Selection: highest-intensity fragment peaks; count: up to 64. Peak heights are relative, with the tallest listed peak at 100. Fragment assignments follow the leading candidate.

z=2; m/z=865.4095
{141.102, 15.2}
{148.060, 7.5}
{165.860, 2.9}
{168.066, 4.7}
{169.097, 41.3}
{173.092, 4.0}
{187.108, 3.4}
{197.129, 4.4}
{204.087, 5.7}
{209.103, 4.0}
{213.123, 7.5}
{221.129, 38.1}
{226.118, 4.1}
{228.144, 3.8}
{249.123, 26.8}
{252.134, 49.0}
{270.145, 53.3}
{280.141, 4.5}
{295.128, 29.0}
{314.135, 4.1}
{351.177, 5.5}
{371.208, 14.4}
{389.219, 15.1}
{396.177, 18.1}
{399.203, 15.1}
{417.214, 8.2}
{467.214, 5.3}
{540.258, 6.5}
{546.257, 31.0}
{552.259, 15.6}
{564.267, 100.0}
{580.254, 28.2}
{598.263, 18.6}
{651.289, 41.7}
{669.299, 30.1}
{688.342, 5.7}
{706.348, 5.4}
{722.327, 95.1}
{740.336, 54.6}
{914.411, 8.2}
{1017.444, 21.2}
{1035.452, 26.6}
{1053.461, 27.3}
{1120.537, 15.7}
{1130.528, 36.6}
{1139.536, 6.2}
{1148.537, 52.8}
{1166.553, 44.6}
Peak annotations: y_5+ 564.267 | b_7-H2O+ 722.327 | b_7+ 740.336 | internal PAT 270.145 | b_11-H2O+ 1148.537 | internal PAT-H2O 252.134 | b_11+ 1166.553 | b_6-H2O+ 651.289 | internal AP 169.097 | internal TF-CO 221.129 | y_5-H2O+ 546.257 | b_6+ 669.299 | y_2+ 295.128 | b_5-H2O+ 580.254 | b_10+ 1053.461 | internal TF 249.123 | b_10-H2O+ 1035.452 | b_5+ 598.263 | y_3+ 396.177 | internal AP-CO 141.102 | internal PATF 417.214 | y_1+ 148.060 | internal PYAHA 540.258 | internal AHAA 351.177 | y_4+ 467.214 | internal AHA 280.141 | internal PES 314.135 | internal AH 209.103 | internal AT 173.092
Call: EPYAHAAPESIPATFE
Certainty: 99%
Mods: none
Formula: C79H112N18O26
Monoisotopic mass: 1728.7995 Da
Mass error: +2.8 ppm
Share of listed intensity explained: 82%
Observed mass: 1728.804 Da
Residues the ladder does not order: E1-H5, P8-S10

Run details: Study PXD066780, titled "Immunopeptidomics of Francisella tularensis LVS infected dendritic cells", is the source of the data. Was there a digestion step? No, the peptides were measured without protease treatment. Acquired on Q Exactive.